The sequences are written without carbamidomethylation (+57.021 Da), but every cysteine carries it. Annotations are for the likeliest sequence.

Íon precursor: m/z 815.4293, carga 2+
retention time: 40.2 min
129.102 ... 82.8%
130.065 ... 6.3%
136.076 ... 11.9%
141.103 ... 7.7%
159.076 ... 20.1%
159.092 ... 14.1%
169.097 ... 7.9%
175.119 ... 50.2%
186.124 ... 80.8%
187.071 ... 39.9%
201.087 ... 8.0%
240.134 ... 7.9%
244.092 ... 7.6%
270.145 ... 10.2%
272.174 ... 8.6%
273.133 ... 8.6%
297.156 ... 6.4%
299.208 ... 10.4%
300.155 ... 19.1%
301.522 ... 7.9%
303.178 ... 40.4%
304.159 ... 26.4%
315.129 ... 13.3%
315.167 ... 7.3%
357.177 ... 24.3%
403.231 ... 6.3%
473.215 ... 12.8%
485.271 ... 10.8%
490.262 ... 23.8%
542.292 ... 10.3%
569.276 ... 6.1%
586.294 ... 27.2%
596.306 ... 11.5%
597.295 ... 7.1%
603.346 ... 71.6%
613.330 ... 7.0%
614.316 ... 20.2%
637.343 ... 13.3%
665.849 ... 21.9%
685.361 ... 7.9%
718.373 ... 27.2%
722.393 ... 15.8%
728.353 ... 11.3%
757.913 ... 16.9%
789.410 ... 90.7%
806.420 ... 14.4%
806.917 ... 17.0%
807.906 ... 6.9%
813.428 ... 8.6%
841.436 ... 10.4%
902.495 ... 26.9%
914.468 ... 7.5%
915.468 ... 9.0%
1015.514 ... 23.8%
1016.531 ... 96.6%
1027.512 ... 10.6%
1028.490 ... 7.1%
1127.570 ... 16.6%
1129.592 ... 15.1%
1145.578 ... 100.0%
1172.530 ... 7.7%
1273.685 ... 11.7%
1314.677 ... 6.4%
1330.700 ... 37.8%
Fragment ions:
175.119: y1 +R
304.159: y2 +E
403.231: y3 +V
490.262: y4 +S
603.346: y5 +L
718.373: y6 +D
789.410: y7 +A
902.495: y8 +I
1016.531: y9 +N
1145.578: y10 +E
1273.685: y11 +K
637.343: y11^2
1330.700: y12 +G
665.849: y12^2
722.393: y13^2 +L
757.913: y14^2 +A
187.071: b2 +DA
300.155: b3 +L
357.177: b4 +G
485.271: b5 +K
614.316: b6 +E
728.353: b7 +N
841.436: b8 +I
1027.512: b10 +AD
1127.570: y10-H2O
596.306: b6-H2O
159.076: a2
806.420: precursor-H2O^2
806.917: precursor-NH3^2
186.124: internal GK
244.092: internal EN
297.156: internal GKE-H2O
299.208: internal LGK
315.167: internal GKE
Candidates:
1) DALGKENIADLSVER - 99%
Modified residues: none
Precursor error: +4.3 ppm
Backbone bonds with an ion: 14 of 14
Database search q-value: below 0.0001
Precursor neutral mass: 1628.844 Da

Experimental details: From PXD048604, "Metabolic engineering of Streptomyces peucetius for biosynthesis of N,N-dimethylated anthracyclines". Biological source: Streptomyces peucetius subsp. caesius. Biomass lysed in SDS buffer, chloroform-methanol precipitation, RapiGest, DTT/iodoacetamide, trypsin digestion, StageTip C18 desalting; nanoLC (HSS T3 C18) on Q Exactive HF, positive DDA, MaxQuant LFQ. The peptides come from proteins digested with trypsin. MS2 spectra: HCD, acquired on Q Exactive HF.